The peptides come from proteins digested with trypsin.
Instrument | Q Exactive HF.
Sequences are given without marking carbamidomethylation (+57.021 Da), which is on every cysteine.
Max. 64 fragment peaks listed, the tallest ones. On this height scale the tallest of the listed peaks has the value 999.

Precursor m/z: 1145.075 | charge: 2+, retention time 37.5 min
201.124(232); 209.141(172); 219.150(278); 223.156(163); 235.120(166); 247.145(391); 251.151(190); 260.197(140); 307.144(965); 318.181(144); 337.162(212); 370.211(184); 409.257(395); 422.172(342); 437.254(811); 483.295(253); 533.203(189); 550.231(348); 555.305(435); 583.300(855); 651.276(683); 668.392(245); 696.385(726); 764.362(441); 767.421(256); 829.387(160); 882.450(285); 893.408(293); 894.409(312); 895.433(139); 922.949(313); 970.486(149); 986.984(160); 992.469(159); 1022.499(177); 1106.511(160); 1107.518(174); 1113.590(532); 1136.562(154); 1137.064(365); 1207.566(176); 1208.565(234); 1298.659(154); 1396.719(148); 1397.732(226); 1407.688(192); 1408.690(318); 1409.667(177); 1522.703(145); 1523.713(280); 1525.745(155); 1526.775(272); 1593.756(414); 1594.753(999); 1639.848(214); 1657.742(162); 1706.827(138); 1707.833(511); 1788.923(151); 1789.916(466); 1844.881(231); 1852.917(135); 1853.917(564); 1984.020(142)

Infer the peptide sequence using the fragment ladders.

Taking the precursor at m/z 1145.075 with its charge of 2+, we get a neutral mass of 2288.135 Da.

From the C-terminus, the y series, with water plus one proton (19.018) as its origin:
y2 307.144: +288.126 = a gap (could be C(+57.02) + K, in either order)
y3 422.172: +115.028 = D
y4 550.231: +128.059 = Q
y5 651.276: +101.045 = T
y6 764.362: +113.086 = L/I
y7 893.408: +129.046 = E
y8 992.469: +99.061 = V
y9 1106.511: +114.042 = N
y10 1207.566: +101.055 = T
y12 1407.688: +200.122 = a gap (could be L/I + S, or T + V, in either order)
y13 1522.703: +115.015 = D
y14 1593.756: +71.053 = A
y15 1706.827: +113.071 = L/I
MH+ minus the last y ion: 582.32 = an open gap

b ions in order from the N-terminus, measured from a proton (1.007):
b2 247.145: +246.138 = a gap (could be F + V, in either order)
b3 318.181: +71.036 = A
b5 583.300: +265.119 = a gap (could be H + Q, in either order)
b6 696.385: +113.085 = L/I
b7 767.421: +71.036 = A
b8 882.450: +115.029 = D
b(n) 1396.719: +514.269 = an open gap

From these steps alone: [246.138]A[265.119]LAD[200.122]TNVELTQD[288.126]. Each L may be isoleucine.

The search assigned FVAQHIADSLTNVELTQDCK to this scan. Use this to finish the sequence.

FV accounts for the 246.138 gap (calc. 246.137).
QH accounts for the 265.119 gap (calc. 265.117).
SL accounts for the 200.122 gap (calc. 200.116).
C(cam)K accounts for the 288.126 gap (calc. 288.126).
Calculated mass 2288.111 Da; observed 2288.135 Da.

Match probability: 99%
Ions assigned:
y2	307.14
b5	583.30
b6	696.39
y5	651.28
y6	764.36
a5	555.31
y14	1593.76
b2	247.15
parent-NH3++ iso1	1137.06
y4	550.23
y3	422.17
y12 iso1	1408.69
y7 iso1	894.41
y7	893.41
b8	882.45
a2	219.15
b7	767.42
a6	668.39
y10 iso1	1208.57
internal SL	201.12
b13 iso1	1397.73
internal AQH	337.16
y12	1407.69
internal HI	251.15
y4-NH3	533.20
y10	1207.57
y9 iso1	1107.52
internal HI-CO	223.16
y9	1106.51
y8	992.47
parent-NH3++	1136.56
b13	1396.72
y13	1522.70
b3	318.18
y15	1706.83